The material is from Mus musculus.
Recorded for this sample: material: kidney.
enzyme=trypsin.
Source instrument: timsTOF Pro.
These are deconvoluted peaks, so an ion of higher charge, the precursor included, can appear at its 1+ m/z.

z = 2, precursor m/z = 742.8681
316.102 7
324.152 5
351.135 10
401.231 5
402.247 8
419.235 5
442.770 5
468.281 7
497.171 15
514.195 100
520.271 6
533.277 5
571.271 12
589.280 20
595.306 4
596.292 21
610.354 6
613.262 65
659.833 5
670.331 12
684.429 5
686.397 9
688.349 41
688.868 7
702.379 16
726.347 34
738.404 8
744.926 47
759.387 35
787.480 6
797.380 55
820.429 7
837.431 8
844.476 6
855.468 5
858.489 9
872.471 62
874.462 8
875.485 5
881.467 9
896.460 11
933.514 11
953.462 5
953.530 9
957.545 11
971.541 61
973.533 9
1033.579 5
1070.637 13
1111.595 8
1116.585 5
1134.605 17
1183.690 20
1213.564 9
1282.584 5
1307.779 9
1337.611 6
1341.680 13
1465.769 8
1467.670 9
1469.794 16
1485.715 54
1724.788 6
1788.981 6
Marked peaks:
ion	m/z
y3+ +GQM[+15.9949]	351.135
y4+ +Y	514.195
y5+ +V	613.262
y6+ +L	726.347
y7+ +A	797.380
y8+ +V	896.460
b5+	589.280
b6+ +V	688.349
b7+ +A	759.387
b8+ +L	872.471
b9+ +V	971.541
b10+ +Y	1134.605
y4-NH3+	497.171
b5-H2O+	571.271
b6-H2O+	670.331
b9-H2O+	953.530
b10-H2O+	1116.585
a8+	844.476
Best match: DATSK[+86.0368]VALVYGQM[+15.9949] (0.90)
Mods: hydroxyisobutyrylation on K5 and oxidation on M13
Chemical formula: C64H105N15O23S
Error: -0.8 ppm
Matched intensity: 55%
Cleavages seen: 6 of 12
Measured neutral mass: 1483.722 Da
Termini: one end was not made by the enzyme
Order not fixed by the main ion series: D1-K5, G11-M13